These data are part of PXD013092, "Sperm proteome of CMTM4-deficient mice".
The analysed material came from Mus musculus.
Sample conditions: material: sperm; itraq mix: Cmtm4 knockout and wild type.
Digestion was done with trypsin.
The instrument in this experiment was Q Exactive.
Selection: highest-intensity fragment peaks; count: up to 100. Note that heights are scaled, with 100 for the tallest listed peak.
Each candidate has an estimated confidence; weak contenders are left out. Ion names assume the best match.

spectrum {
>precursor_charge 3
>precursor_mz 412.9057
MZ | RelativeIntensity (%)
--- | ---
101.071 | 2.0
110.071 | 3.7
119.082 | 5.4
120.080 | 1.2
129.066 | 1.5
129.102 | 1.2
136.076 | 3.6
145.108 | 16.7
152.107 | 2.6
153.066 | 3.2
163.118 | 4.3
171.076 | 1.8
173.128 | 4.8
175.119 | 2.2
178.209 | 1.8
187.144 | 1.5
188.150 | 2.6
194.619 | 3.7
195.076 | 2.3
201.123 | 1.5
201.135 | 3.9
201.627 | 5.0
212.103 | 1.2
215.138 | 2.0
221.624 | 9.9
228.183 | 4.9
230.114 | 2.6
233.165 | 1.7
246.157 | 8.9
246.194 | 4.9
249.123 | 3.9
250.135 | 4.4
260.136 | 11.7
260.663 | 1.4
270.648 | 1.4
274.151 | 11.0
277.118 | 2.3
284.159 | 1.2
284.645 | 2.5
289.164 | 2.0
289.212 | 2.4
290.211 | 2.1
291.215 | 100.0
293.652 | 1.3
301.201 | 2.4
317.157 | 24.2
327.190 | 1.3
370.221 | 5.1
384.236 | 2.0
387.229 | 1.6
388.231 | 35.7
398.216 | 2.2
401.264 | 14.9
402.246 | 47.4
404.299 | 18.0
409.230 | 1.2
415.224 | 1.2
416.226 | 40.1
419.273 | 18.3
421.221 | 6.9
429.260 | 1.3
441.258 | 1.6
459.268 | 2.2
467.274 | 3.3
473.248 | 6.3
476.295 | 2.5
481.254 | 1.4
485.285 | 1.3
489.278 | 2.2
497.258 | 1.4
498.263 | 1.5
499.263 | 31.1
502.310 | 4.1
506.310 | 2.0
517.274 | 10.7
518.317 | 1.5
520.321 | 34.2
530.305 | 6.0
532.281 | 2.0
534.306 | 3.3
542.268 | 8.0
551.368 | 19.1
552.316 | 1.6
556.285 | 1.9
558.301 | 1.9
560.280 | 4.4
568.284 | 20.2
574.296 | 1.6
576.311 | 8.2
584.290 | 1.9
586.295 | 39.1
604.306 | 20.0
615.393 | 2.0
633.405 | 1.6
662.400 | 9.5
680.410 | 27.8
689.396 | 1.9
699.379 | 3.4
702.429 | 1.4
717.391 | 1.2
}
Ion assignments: y1 +K[iTRAQ4plex] at 291.215, y2 +Q at 419.273, y3 +T at 520.321, y3^2 at 260.663, y4 +I at 633.405, b4 at 489.278, b5 +D at 604.306, b6 +I at 717.391, y2-H2O at 401.264, y2-NH3 at 402.246, y2-NH3^2 at 201.627, y3-H2O at 502.310, y4-H2O at 615.393, b5-H2O at 586.295, b6-H2O at 699.379, a5 at 576.311, a6 at 689.396, Q immonium at 101.071, intact tag at 145.108
Call: [iTRAQ4plex]-SSGLDITQK[iTRAQ4plex] - strong
Mods: an iTRAQ 4-plex tag on the N-terminus and an iTRAQ 4-plex tag on K9 | Chemical formula: C47[13C]6H93N13[15N]2O18 | Explained intensity: 42% | Bond coverage: 5 of 8 | Protein: Thioredoxin reductase 3 (Txnrd3, Q99MD6) | Residues: 640-648 | Taxon: Mus musculus